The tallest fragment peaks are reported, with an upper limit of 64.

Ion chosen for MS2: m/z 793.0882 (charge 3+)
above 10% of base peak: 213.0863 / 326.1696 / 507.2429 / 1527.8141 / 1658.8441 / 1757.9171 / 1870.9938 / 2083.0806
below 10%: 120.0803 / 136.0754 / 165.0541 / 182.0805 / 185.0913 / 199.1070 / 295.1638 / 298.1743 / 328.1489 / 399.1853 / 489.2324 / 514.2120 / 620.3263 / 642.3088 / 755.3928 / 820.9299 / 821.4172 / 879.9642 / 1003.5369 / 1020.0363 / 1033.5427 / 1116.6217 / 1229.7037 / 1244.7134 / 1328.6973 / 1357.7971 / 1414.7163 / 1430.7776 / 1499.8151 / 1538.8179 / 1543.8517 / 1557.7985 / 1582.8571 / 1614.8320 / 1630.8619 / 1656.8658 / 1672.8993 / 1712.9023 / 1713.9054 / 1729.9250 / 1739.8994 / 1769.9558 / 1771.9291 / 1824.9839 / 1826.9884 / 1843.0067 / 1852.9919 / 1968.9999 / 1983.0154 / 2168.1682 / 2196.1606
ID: TPEADKIFLERNIMVIPDLY
Certainty: very strong, 99%
Elemental formula: C109H173N25O32S
Calculated monoisotopic mass: 2376.2399 Da
Error: +1.2 ppm
Backbone bonds with an ion: 13 of 19
Species: Bos taurus
Peak labels:
120.0803 → F immonium
136.0754 → Y immonium
182.0805 → y1
185.0913 → internal PD-CO
199.1070 → b2
213.0863 → internal PD
295.1638 → y2
326.1696 → internal IPD
328.1489 → b3
399.1853 → b4
489.2324 → y4-H2O
507.2429 → y4
514.2120 → b5
620.3263 → y5
642.3088 → b6
755.3928 → b7
820.9299 → b14-H2O++
821.4172 → b14-NH3++
1414.7163 → b12
1499.8151 → a13
1527.8141 → b13
1630.8619 → a14
1658.8441 → b14
1729.9250 → a15
1739.8994 → b15-H2O
1757.9171 → b15
1843.0067 → a16
1852.9919 → b16-H2O
1870.9938 → b16
2083.0806 → b18
2168.1682 → a19
2196.1606 → b19

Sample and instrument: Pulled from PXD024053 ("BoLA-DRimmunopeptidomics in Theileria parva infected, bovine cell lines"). Origin (species): Bos taurus. Which protease was used? None; the peptides were measured undigested.